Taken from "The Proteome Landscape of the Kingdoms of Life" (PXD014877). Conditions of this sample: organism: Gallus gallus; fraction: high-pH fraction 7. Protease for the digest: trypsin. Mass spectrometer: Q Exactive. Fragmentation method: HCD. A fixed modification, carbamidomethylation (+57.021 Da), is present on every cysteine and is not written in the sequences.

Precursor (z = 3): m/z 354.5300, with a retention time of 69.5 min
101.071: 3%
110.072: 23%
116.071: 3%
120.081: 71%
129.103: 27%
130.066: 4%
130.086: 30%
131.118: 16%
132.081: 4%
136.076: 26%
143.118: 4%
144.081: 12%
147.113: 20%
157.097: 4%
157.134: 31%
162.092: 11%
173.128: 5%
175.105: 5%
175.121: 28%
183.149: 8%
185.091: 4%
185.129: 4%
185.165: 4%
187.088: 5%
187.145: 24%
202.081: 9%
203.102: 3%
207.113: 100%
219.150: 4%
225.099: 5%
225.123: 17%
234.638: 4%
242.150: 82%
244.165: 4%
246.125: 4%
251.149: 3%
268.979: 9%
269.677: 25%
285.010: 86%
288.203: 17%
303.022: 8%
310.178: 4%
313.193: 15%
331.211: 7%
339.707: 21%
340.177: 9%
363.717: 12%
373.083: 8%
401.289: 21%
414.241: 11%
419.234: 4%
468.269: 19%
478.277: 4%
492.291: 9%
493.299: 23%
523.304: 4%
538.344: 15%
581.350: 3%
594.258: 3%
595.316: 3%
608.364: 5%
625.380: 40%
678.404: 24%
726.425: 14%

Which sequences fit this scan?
{"SFTTSHILR": "99%"}

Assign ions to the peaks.
mz,ion
175.12,y1 +R
288.20,y2 +L
401.29,y3 +I
538.34,y4 +H
269.68,y4++
625.38,y5 +S
313.19,y5++
726.43,y6 +T
363.72,y6++
414.24,y7++ +T
207.11,a2
110.07,imm(H)
120.08,imm(F)

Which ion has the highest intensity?
Ion: a2. m/z: 207.113. Corresponds to the first 2 residues (SF), charge 1+, minus CO.

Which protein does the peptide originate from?
Zinc finger protein 76 (ZNF76, A0A8V1A6V6, Gallus gallus), residues 279 to 287.

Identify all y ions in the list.
y1, y2, y3, y4, y5, y6 and y7.

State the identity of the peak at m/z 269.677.
Ion y4++ is the peak at m/z 269.677: the last 4 residues (HILR), charge 2+.